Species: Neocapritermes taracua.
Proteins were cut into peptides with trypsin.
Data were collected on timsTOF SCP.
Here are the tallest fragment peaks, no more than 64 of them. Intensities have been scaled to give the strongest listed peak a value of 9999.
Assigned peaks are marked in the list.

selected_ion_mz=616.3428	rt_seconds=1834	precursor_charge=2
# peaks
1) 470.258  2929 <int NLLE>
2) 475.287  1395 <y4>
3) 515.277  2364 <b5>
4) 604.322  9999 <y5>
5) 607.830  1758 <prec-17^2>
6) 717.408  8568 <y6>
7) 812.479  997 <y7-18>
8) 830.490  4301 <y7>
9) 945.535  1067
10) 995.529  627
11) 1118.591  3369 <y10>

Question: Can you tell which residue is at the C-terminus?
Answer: Lysine [K].

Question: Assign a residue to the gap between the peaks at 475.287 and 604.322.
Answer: The difference is 129.035, which corresponds to glutamate (E), residue mass 129.043.

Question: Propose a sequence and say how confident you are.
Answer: ISSNLLETNLK (0.99)